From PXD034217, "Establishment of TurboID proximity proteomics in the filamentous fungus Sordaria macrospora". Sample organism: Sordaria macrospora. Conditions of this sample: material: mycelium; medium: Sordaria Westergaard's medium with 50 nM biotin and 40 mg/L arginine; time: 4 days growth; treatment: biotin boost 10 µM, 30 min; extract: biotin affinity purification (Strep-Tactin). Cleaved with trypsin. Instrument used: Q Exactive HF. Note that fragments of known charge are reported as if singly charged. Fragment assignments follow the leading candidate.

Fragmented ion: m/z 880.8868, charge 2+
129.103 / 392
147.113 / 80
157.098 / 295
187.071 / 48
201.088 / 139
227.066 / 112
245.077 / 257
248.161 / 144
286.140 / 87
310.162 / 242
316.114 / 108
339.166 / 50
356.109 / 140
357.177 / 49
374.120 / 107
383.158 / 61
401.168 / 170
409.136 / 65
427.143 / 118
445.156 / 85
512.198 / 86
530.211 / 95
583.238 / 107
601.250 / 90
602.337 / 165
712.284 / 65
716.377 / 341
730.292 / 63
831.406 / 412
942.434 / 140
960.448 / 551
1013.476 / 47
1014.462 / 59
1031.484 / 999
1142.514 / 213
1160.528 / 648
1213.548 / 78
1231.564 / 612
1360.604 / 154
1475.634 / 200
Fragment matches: 129.10 is a2, 147.11 is y1, 157.10 is b2, 201.09 is internal EA, 227.07 is internal ED-H2O, 245.08 is internal ED, 248.16 is y2, 286.14 is b3, 316.11 is internal DEA, 356.11 is internal EDE-H2O, 374.12 is internal EDE, 383.16 is b4-H2O, 401.17 is b4, 445.16 is internal EDEA, 512.20 is b5-H2O, 530.21 is b5, 583.24 is b6-H2O, 601.25 is b6, 602.34 is y3, 712.28 is b7-H2O, 716.38 is y4, 730.29 is b7, 831.41 is y5, 942.43 is y6-H2O, 960.45 is y6, 1013.48 is y7-H2O, 1014.46 is y7-NH3, 1031.48 is y7, 1142.51 is y8-H2O, 1160.53 is y8, 1213.55 is y9-H2O, 1231.56 is y9, 1360.60 is y10, 1475.63 is y11
Match: GVEDEAEAEDNK[+226.0776]TK
Confidence: 0.90
Mods: biotinylation on K12
Theoretical neutral mass: 1759.7571 Da
Intensity explained: 93%
Cleavages seen: 12 of 13
Protein's organism: Sordaria macrospora
Observed mass: 1759.759 Da
Order not fixed by the main ion series: G1-V2